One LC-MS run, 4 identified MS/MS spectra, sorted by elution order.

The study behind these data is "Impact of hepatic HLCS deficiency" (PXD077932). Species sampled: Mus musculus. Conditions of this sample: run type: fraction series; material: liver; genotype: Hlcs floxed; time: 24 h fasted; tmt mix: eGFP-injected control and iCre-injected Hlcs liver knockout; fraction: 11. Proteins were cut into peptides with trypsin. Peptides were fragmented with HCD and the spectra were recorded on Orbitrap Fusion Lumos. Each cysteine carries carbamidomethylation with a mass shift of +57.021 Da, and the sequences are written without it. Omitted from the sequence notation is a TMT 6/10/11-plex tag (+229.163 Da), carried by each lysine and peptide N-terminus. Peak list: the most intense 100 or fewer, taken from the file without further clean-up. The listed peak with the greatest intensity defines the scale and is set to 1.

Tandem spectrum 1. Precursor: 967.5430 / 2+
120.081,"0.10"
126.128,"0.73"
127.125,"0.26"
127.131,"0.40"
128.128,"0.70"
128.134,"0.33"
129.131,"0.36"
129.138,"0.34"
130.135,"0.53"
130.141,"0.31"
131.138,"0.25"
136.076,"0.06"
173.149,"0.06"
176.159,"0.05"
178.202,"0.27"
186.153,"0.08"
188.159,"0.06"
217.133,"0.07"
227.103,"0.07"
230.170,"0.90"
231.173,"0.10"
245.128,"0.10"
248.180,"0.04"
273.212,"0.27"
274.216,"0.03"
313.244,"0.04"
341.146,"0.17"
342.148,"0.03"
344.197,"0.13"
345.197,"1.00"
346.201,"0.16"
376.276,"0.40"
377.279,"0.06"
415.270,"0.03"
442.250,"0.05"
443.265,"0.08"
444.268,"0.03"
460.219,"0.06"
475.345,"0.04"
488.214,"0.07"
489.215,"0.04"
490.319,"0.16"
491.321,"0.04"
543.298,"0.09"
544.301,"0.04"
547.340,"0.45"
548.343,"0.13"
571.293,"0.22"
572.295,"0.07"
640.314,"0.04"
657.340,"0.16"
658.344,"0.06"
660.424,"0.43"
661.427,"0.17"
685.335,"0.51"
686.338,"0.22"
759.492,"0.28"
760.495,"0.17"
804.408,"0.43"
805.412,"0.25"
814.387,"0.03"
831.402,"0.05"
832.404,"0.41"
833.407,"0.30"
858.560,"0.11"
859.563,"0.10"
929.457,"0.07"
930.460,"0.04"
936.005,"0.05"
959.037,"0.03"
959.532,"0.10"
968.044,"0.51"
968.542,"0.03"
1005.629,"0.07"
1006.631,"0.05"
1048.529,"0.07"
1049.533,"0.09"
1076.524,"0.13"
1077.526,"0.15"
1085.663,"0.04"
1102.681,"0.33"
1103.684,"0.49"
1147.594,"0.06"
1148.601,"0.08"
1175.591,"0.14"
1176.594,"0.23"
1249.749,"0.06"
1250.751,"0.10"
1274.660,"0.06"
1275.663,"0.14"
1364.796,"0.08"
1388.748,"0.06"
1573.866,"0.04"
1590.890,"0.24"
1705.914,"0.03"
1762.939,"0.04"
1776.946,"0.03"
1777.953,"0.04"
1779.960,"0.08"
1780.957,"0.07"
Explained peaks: 376.276 -> y1+; 490.319 -> y2+; 547.340 -> y3+; 660.424 -> y4+; 759.492 -> y5+; 858.560 -> y6+; 1005.629 -> y7+; 1102.681 -> y8+; 1249.749 -> y9+; 345.197 -> b1+; 442.250 -> b2+; 571.293 -> b3+; 685.335 -> b4+; 832.404 -> b5+; 929.457 -> b6+; 1076.524 -> b7+; 1175.591 -> b8+; 1274.660 -> b9+; 1085.663 -> y8-NH3+; 814.387 -> b5-H2O+; 543.298 -> a3+; 657.340 -> a4+; 804.408 -> a5+; 1048.529 -> a7+; 1147.594 -> a8+; 959.037 -> precursor-NH3++; 217.133 -> internal FP-CO; 227.103 -> internal PE; 245.128 -> internal FP; 341.146 -> internal PEN; 344.197 -> internal PFV; 443.265 -> internal PFVV; 488.214 -> internal PENF; 120.081 -> imm(F); 230.170 -> cleaved tag; 126.128 -> tag reporter; 127.125 -> tag reporter; 127.131 -> tag reporter; 128.128 -> tag reporter; 128.134 -> tag reporter; 129.131 -> tag reporter; 129.138 -> tag reporter; 130.135 -> tag reporter; 130.141 -> tag reporter; 131.138 -> tag reporter; 231.173 -> cleaved tag 13C; 342.148 -> internal PEN 13C; 346.201 -> b1+ 13C; 377.279 -> y1+ 13C; 444.268 -> internal PFVV 13C; 489.215 -> internal PENF 13C; 491.321 -> y2+ 13C; 544.301 -> a3+ 13C; 548.343 -> y3+ 13C; 572.295 -> b3+ 13C; 658.344 -> a4+ 13C; 661.427 -> y4+ 13C; 686.338 -> b4+ 13C; 760.495 -> y5+ 13C; 805.412 -> a5+ 13C; 833.407 -> b5+ 13C; 859.563 -> y6+ 13C; 930.460 -> b6+ 13C; 1006.631 -> y7+ 13C; 1049.533 -> a7+ 13C; 1077.526 -> b7+ 13C
Best match: DPENFPFVVLGNK, almost certain
Theoretical neutral mass: 1933.0715 Da | Error: -0.0 ppm | Explained intensity: 79% | Bonds covered: 12 of 12 | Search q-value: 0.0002 | Protein: Ras-related protein Rab-7a (Rab7a, P51150) | Protein's organism: Mus musculus

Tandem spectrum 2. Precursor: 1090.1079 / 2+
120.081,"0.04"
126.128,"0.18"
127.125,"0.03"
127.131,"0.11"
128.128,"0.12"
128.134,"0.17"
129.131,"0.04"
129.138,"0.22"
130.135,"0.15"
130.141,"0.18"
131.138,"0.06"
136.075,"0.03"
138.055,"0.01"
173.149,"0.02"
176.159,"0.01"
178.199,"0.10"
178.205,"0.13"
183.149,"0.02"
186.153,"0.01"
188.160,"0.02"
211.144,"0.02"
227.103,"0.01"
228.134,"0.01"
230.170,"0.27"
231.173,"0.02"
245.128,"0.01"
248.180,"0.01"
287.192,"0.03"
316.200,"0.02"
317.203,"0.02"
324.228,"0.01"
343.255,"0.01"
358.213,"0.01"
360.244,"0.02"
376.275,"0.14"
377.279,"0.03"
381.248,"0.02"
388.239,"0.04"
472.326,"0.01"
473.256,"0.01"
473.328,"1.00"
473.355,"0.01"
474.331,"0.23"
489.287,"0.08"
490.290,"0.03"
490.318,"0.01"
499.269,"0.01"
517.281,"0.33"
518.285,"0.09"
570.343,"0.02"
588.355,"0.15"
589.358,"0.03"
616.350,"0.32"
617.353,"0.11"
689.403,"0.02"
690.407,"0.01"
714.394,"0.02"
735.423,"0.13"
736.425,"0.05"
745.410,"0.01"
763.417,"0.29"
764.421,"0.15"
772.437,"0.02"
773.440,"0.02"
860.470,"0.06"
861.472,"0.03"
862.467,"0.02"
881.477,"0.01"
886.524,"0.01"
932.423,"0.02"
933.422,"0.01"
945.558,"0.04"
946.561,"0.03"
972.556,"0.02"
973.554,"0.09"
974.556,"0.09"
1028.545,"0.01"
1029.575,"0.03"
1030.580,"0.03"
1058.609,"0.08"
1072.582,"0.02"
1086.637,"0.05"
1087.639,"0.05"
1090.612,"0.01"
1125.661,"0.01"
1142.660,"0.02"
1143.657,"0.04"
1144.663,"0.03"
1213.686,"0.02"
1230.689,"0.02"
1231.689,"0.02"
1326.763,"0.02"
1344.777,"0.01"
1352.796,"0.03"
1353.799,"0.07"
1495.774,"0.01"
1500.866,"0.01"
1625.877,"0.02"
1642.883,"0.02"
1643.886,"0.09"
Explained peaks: 376.275 -> y1+; 473.328 -> y2+; 588.355 -> y3+; 689.403 -> y4+; 287.192 -> b1+; 388.239 -> b2+; 517.281 -> b3+; 616.350 -> b4+; 763.417 -> b5+; 860.470 -> b6+; 973.554 -> b7+; 1086.637 -> b8+; 1143.657 -> b9+; 1230.689 -> b10+; 570.343 -> y3-H2O+; 772.437 -> y5-CH4SO+; 972.556 -> y7-CH4SO+; 1029.575 -> y8-CH4SO+; 1142.660 -> y9-CH4SO+; 1352.796 -> y11-CH4SO+; 499.269 -> b3-H2O+; 745.410 -> b5-H2O+; 1642.883 -> b14-CH4SO+; 360.244 -> a2+; 489.287 -> a3+; 735.423 -> a5+; 945.558 -> a7+; 183.149 -> internal PI-CO; 211.144 -> internal PI; 245.128 -> internal FP; 324.228 -> internal PIL; 358.213 -> internal FPI; 381.248 -> internal PILG; 120.081 -> imm(F); 230.170 -> cleaved tag; 126.128 -> tag reporter; 127.125 -> tag reporter; 127.131 -> tag reporter; 128.128 -> tag reporter; 128.134 -> tag reporter; 129.131 -> tag reporter; 129.138 -> tag reporter; 130.135 -> tag reporter; 130.141 -> tag reporter; 131.138 -> tag reporter; 231.173 -> cleaved tag 13C; 377.279 -> y1+ 13C; 474.331 -> y2+ 13C; 490.290 -> a3+ 13C; 518.285 -> b3+ 13C; 589.358 -> y3+ 13C; 617.353 -> b4+ 13C; 690.407 -> y4+ 13C; 736.425 -> a5+ 13C; 764.421 -> b5+ 13C; 773.440 -> y5-CH4SO+ 13C; 861.472 -> b6+ 13C; 946.561 -> a7+ 13C; 974.556 -> b7+ 13C; 1030.580 -> y8-CH4SO+ 13C; 1087.639 -> b8+ 13C; 1144.663 -> b9+ 13C; 1231.689 -> b10+ 13C
Best match: GTEVFPILGSLM[Oxidation]TDPK, almost certain
Theoretical neutral mass: 2178.2012 Da | Error: +0.0 ppm | Explained intensity: 86% | Bonds covered: 14 of 15 | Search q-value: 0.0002 | Protein: Cytochrome P450 2A12 (Cyp2a12, P56593) | Protein's organism: Mus musculus

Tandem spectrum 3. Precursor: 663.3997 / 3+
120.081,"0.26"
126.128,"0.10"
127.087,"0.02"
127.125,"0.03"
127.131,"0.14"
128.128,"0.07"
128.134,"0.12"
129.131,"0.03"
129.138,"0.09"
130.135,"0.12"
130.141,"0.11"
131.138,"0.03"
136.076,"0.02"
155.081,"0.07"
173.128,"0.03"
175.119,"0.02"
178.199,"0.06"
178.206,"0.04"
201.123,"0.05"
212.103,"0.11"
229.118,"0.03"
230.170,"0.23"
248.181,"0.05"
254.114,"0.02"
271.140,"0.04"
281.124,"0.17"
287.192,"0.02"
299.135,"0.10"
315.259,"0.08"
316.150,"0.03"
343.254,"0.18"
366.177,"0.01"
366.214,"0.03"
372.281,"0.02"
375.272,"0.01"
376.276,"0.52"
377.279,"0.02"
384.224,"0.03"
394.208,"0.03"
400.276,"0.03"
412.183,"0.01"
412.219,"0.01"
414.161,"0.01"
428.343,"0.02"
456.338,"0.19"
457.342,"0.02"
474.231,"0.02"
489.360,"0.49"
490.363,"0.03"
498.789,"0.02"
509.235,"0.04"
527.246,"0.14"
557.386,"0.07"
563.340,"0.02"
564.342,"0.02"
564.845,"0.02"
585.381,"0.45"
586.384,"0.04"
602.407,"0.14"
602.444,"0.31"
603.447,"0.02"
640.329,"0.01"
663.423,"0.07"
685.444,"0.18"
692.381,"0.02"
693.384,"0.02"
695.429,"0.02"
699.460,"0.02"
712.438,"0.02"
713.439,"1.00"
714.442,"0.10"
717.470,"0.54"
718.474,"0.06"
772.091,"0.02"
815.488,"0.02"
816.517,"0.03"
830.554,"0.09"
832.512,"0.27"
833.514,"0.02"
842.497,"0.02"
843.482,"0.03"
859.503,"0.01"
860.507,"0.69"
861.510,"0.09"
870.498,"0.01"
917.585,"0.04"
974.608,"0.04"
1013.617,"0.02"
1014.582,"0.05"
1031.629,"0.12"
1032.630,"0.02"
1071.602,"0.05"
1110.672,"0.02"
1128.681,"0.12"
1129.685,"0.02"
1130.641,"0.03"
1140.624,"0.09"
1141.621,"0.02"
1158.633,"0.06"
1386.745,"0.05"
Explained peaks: 376.276 -> y1+; 489.360 -> y2+; 602.444 -> y3+; 717.470 -> y4+; 830.554 -> y5+; 917.585 -> y6+; 974.608 -> y7+; 1031.629 -> y8+; 1128.681 -> y9+; 564.845 -> y9++; 343.254 -> b1+; 456.338 -> b2+; 585.381 -> b3+; 713.439 -> b4+; 860.507 -> b5+; 1014.582 -> b7+; 1071.602 -> b8+; 1158.633 -> b9+; 1386.745 -> b11+; 699.460 -> y4-H2O+; 1013.617 -> y8-H2O+; 1110.672 -> y9-H2O+; 695.429 -> b4-H2O+; 842.497 -> b5-H2O+; 843.482 -> b5-NH3+; 1140.624 -> b9-H2O+; 315.259 -> a1+; 428.343 -> a2+; 557.386 -> a3+; 685.444 -> a4+; 832.512 -> a5+; 1130.641 -> a9+; 127.087 -> internal PG-CO; 155.081 -> internal PG; 173.128 -> internal SI-CO; 201.123 -> internal SI; 212.103 -> internal PGG; 229.118 -> internal ID; 299.135 -> internal PGGS; 316.150 -> internal SID; 412.219 -> internal PGGSI; 527.246 -> internal PGGSID; 120.081 -> imm(F); 230.170 -> cleaved tag; 126.128 -> tag reporter; 127.125 -> tag reporter; 127.131 -> tag reporter; 128.128 -> tag reporter; 128.134 -> tag reporter; 129.131 -> tag reporter; 129.138 -> tag reporter; 130.135 -> tag reporter; 130.141 -> tag reporter; 131.138 -> tag reporter; 377.279 -> y1+ 13C; 457.342 -> b2+ 13C; 490.363 -> y2+ 13C; 586.384 -> b3+ 13C; 603.447 -> y3+ 13C; 714.442 -> b4+ 13C; 718.474 -> y4+ 13C; 833.514 -> a5+ 13C; 861.510 -> b5+ 13C; 1032.630 -> y8+ 13C; 1129.685 -> y9+ 13C; 1141.621 -> b9-H2O+ 13C
Best match: ILEQFPGGSIDLLK, almost certain
Theoretical neutral mass: 1987.1760 Da | Error: +0.7 ppm | Explained intensity: 88% | Bonds covered: 13 of 13 | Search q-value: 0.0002 | Protein: Ethylmalonyl-CoA decarboxylase (Echdc1, Q9D9V3) | Protein's organism: Mus musculus

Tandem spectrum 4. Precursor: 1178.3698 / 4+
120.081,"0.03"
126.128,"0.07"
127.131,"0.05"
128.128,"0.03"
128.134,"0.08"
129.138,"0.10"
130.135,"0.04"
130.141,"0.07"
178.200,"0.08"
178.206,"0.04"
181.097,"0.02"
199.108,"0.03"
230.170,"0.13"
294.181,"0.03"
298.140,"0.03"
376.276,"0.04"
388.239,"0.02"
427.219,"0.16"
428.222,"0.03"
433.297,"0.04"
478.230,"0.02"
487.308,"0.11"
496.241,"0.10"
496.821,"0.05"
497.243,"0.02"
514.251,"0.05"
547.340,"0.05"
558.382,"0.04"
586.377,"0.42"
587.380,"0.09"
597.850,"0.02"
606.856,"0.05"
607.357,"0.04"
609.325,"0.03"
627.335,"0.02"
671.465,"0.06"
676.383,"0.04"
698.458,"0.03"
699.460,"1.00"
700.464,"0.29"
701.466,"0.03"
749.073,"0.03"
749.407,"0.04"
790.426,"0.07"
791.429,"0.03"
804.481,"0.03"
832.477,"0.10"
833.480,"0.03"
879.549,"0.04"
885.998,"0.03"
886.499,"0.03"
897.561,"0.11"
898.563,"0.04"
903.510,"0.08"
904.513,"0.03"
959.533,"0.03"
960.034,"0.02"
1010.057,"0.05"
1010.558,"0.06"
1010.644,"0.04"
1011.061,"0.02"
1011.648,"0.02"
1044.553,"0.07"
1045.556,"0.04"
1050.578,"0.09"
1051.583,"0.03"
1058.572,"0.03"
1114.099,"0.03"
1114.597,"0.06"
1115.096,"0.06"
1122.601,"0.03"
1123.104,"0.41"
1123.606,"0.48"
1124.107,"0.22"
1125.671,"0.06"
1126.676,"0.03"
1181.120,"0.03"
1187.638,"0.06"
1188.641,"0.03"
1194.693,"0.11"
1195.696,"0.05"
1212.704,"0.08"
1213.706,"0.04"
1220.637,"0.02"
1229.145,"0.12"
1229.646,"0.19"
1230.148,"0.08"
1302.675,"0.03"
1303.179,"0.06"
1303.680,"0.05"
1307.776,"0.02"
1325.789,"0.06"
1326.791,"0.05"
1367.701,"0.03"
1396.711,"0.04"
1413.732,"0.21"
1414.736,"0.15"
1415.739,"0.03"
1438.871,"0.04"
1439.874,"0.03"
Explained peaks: 376.276 -> y1+; 433.297 -> y2+; 547.340 -> y3+; 676.383 -> y4+; 790.426 -> y5+; 903.510 -> y6+; 1050.578 -> y7+; 1187.638 -> y8+; 1413.732 -> y10+; 885.998 -> y11++; 959.533 -> y12++; 1010.057 -> y13++; 1123.104 -> y15++; 749.073 -> y15+++; 1229.145 -> y17++; 1302.675 -> y18++; 388.239 -> b2+; 487.308 -> b3+; 586.377 -> b4+; 699.460 -> b5+; 897.561 -> b7+; 1010.644 -> b8+; 1125.671 -> b9+; 1212.704 -> b10+; 1325.789 -> b11+; 1438.871 -> b12+; 1396.711 -> y10-NH3+; 1114.099 -> y15-H2O++; 1114.597 -> y15-NH3++; 1220.637 -> y17-NH3++; 879.549 -> b7-H2O+; 1194.693 -> b10-H2O+; 1307.776 -> b11-H2O+; 558.382 -> a4+; 671.465 -> a5+; 181.097 -> internal PT-H2O; 199.108 -> internal PT; 427.219 -> internal PTLD; 514.251 -> internal PTLDS; 627.335 -> internal PTLDSL; 832.477 -> internal PETFK; 120.081 -> imm(F); 230.170 -> cleaved tag; 126.128 -> tag reporter; 127.131 -> tag reporter; 128.128 -> tag reporter; 128.134 -> tag reporter; 129.138 -> tag reporter; 130.135 -> tag reporter; 130.141 -> tag reporter; 428.222 -> internal PTLD 13C; 587.380 -> b4+ 13C; 700.464 -> b5+ 13C; 701.466 -> b5+ 13C2; 749.407 -> y15+++ 13C; 791.429 -> y5+ 13C; 833.480 -> internal PETFK 13C; 886.499 -> y11++ 13C; 898.563 -> b7+ 13C; 904.513 -> y6+ 13C; 960.034 -> y12++ 13C; 1010.558 -> y13++ 13C; 1011.061 -> y13++ 13C2; 1011.648 -> b8+ 13C; 1051.583 -> y7+ 13C; 1115.096 -> y15-NH3++ 13C; 1123.606 -> y15++ 13C; 1124.107 -> y15++ 13C2; 1126.676 -> b9+ 13C; 1188.641 -> y8+ 13C; 1195.696 -> b10-H2O+ 13C; 1213.706 -> b10+ 13C; 1229.646 -> y17++ 13C; 1230.148 -> y17++ 13C2; 1303.179 -> y18++ 13C; 1303.680 -> y18++ 13C2; 1326.791 -> b11+ 13C; 1414.736 -> y10+ 13C; 1415.739 -> y10+ 13C2; 1439.874 -> b12+ 13C
Best match: GTVVIPTLDSLLFDNYEFPDPETFKPEHFLNENGK, almost certain
Theoretical neutral mass: 4709.4514 Da | Error: -0.3 ppm | Explained intensity: 90% | Bonds covered: 25 of 34 | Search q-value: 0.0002 | Protein: Cytochrome P450 2E1 (Cyp2e1, Q05421) | Protein's organism: Mus musculus